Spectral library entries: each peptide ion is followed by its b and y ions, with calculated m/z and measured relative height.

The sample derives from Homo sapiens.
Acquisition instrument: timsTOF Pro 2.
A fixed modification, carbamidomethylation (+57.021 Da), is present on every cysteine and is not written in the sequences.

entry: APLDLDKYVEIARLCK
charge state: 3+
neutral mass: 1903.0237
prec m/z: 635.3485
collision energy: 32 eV
(282.18;13) b(3)
(307.14;15) y(2)
(324.19;15) y(5)(2+)
(380.73;15) y(6)(2+)
(397.21;15) b(4)
(420.23;10) y(3)
(445.25;33) y(7)(2+)
(458.74;9) b(8)(2+)
(494.78;7) y(8)(2+)
(508.28;9) b(9)(2+)
(510.29;9) b(5)
(572.80;11) b(10)(2+)
(576.32;16) y(9)(2+)
(576.33;9) y(4)
(625.32;13) b(6)
(629.34;22) b(11)(2+)
(640.36;23) y(10)(2+)
(647.37;42) y(5)
(697.88;45) y(11)(2+)
(742.91;12) b(13)(2+)
(753.41;15) b(7)
(754.42;58) y(12)(2+)
(760.45;26) y(6)
(799.45;10) b(14)(2+)
(811.93;99) y(13)(2+)
(868.47;100) y(14)(2+)
(879.47;10) b(15)(2+)
(889.49;38) y(7)
(916.48;19) b(8)
(917.00;43) y(15)(2+)
(988.56;42) y(8)
(1015.55;9) b(9)
(1144.59;2) b(10)
(1151.62;9) y(9)
(1279.72;2) y(10)
(1394.75;5) y(11)
END

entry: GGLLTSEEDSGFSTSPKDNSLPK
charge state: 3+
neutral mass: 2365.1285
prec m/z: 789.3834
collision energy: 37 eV
(228.13;57) b(3)
(244.17;52) y(2)
(341.22;76) b(4)
(357.25;42) y(3)
(442.27;100) b(5)
(529.30;42) b(6)
(543.79;72) y(10)(2+)
(558.32;67) y(5)
(587.31;91) y(11)(2+)
(673.35;43) y(6)
(732.87;63) y(14)(2+)
(787.38;52) b(8)
(790.38;90) y(15)(2+)
(801.45;51) y(7)
(854.90;54) y(16)(2+)
(898.50;58) y(8)
(902.41;47) b(9)
(919.43;58) y(17)(2+)
(962.94;51) y(18)(2+)
(985.53;48) y(9)
(1013.47;82) y(19)(2+)
(1061.99;57) b(21)(2+)
(1070.01;72) y(20)(2+)
(1110.52;57) b(22)(2+)
(1173.61;58) y(11)
END

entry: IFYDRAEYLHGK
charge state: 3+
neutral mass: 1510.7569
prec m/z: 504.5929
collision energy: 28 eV
(261.16;15) b(2)
(341.19;12) y(3)
(454.28;20) y(4)
(487.26;12) y(8)(2+)
(529.75;9) b(8)(2+)
(539.25;13) b(4)
(544.78;19) y(9)(2+)
(617.34;25) y(5)
(626.31;100) y(10)(2+)
(683.33;13) b(11)(2+)
(695.35;13) b(5)
(699.84;87) y(11)(2+)
(746.38;13) y(6)
(766.39;7) b(6)
(817.42;1) y(7)
(973.52;9) y(8)
(1058.49;15) b(8)
END

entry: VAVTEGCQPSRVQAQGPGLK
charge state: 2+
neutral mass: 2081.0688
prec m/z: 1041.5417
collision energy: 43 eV
(471.29;100) y(5)
(599.35;63) y(6)
(670.39;65) y(7)
(1029.47;72) b(10)
(1185.57;34) b(11)
END

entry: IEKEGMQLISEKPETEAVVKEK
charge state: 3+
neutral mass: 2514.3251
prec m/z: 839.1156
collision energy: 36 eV
(500.27;97) b(4)
(737.39;9) y(13)(2+)
(816.39;49) b(7)
(1008.54;70) y(18)(2+)
(1042.56;53) b(9)
(1073.06;100) y(19)(2+)
(1120.60;89) b(20)(2+)
(1129.59;97) b(10)
(1129.61;56) y(10)
(1137.11;82) y(20)(2+)
END

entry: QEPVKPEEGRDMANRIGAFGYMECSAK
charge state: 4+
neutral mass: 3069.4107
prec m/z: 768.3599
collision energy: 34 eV
(465.21;41) y(4)
(679.38;100) b(6)
(937.46;63) b(8)
(945.38;54) y(8)
(1092.45;60) y(9)
(1220.51;92) y(11)
(1245.05;71) y(22)(2+)
END

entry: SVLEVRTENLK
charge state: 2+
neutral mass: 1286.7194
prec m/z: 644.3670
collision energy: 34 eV
(260.20;100) y(2)
(374.24;50) y(3)
(604.33;69) y(5)
(684.40;87) b(6)
(760.43;12) y(6)
(859.50;45) y(7)
(914.49;72) b(8)
(988.54;64) y(8)
(1028.54;90) b(9)
(1101.63;59) y(9)
(1141.62;63) b(10)
END

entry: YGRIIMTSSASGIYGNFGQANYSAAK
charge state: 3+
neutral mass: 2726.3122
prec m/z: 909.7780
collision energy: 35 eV
(289.19;39) y(3)
(376.22;53) y(4)
(377.19;30) b(3)
(505.26;27) b(9)(2+)
(528.76;39) y(10)(2+)
(539.28;47) y(5)
(540.78;65) b(10)(2+)
(584.29;50) b(11)(2+)
(585.78;32) y(11)(2+)
(603.36;47) b(5)
(612.81;65) b(12)(2+)
(614.29;36) y(12)(2+)
(653.33;54) y(6)
(669.35;100) b(13)(2+)
(695.82;48) y(13)(2+)
(724.36;61) y(7)
(750.88;55) b(14)(2+)
(752.36;35) y(14)(2+)
(779.39;44) b(15)(2+)
(780.88;33) y(15)(2+)
(824.39;4) y(16)(2+)
(835.45;28) b(7)
(836.41;54) b(16)(2+)
(852.42;31) y(8)
(859.91;39) y(17)(2+)
(909.44;47) y(9)
(909.95;39) b(17)(2+)
(922.48;37) b(8)
(938.46;41) b(18)(2+)
(1002.49;57) b(19)(2+)
(1038.00;45) b(20)(2+)
(1056.51;58) y(10)
(1080.55;45) b(10)
(1095.03;43) b(21)(2+)
(1167.58;27) b(11)
(1170.55;24) y(11)
(1176.56;43) b(22)(2+)
(1224.60;27) b(12)
(1227.58;58) y(12)
(1291.11;35) b(25)(2+)
(1337.69;22) b(13)
(1390.64;48) y(13)
(1500.75;11) b(14)
(1557.77;9) b(15)
(1647.78;18) y(16)
END

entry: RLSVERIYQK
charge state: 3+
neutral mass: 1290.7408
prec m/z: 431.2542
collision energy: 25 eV
(275.17;8) y(2)
(354.21;19) y(5)(2+)
(357.22;37) b(3)
(371.22;93) b(6)(2+)
(427.76;26) b(7)(2+)
(438.23;13) y(3)
(456.29;13) b(4)
(509.30;100) b(8)(2+)
(511.79;1) y(8)(2+)
(551.32;24) y(4)
(568.33;16) y(9)(2+)
(573.32;77) b(9)(2+)
(585.34;17) b(5)
(707.42;12) y(5)
(741.44;7) b(6)
(836.46;25) y(6)
(935.53;10) y(7)
(1022.56;8) y(8)
(1135.65;15) y(9)
END

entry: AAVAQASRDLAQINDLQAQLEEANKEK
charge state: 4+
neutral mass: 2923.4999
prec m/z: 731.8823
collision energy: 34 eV
(276.16;39) y(2)
(313.19;72) b(4)
(435.73;81) b(9)(2+)
(441.25;58) b(5)
(492.27;71) b(10)(2+)
(512.28;27) b(6)
(527.79;88) b(11)(2+)
(544.78;82) y(9)(2+)
(580.30;27) y(10)(2+)
(589.33;38) y(5)
(591.81;64) b(12)(2+)
(599.31;12) b(7)
(644.33;54) y(11)(2+)
(700.87;65) y(12)(2+)
(718.37;48) y(6)
(758.39;60) y(13)(2+)
(762.89;86) b(15)(2+)
(815.41;67) y(14)(2+)
(847.42;38) y(7)
(870.44;37) b(9)
(871.95;51) y(15)(2+)
(918.98;45) b(18)(2+)
(935.98;100) y(16)(2+)
(960.50;50) y(8)
(971.50;36) y(17)(2+)
(983.01;35) b(19)(2+)
(983.53;34) b(10)
(1039.55;43) b(20)(2+)
(1054.56;37) b(11)
(1085.55;25) y(19)(2+)
(1088.56;32) y(9)
(1159.60;23) y(10)
(1182.62;18) b(12)
(1287.65;45) y(11)
(1524.78;35) b(15)
(1629.81;22) y(14)
END

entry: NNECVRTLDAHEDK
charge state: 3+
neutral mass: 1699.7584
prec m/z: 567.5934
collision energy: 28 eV
(300.14;35) y(5)(2+)
(494.24;49) b(8)(2+)
(528.24;29) y(4)
(542.77;42) y(9)(2+)
(551.75;45) b(9)(2+)
(587.27;15) b(10)(2+)
(592.31;38) y(10)(2+)
(672.32;35) y(11)(2+)
(714.31;100) y(6)
(736.84;81) y(12)(2+)
(777.83;50) b(13)(2+)
(793.86;83) y(13)(2+)
(827.39;4) y(7)
END

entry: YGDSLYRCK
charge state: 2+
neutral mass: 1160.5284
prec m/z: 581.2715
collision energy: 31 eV
(221.09;55) b(2)
(307.14;53) y(2)
(336.12;47) b(3)
(423.15;51) b(4)
(463.24;37) y(3)
(626.31;77) y(4)
(739.39;46) y(5)
(826.42;100) y(6)
(855.40;47) b(7)
(941.45;24) y(7)
(998.47;45) y(8)
END

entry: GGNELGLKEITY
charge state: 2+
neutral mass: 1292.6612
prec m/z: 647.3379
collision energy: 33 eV
(283.13;91) y(2)
(358.14;87) b(4)
(471.22;71) b(5)
(641.33;58) b(7)
(653.35;100) y(5)
(766.43;71) y(6)
(769.42;31) b(8)
(823.46;76) y(7)
(898.46;25) b(9)
(936.54;44) y(8)
(1011.55;79) b(10)
(1065.58;50) y(9)
(1112.59;47) b(11)
END

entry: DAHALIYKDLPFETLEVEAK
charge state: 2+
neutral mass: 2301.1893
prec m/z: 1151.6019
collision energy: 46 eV
(446.26;47) y(4)
(508.25;83) b(5)
(621.34;54) b(6)
(784.40;58) b(7)
(912.49;100) b(8)
(1027.52;72) b(9)
(1140.60;82) b(10)
(1162.60;52) y(10)
END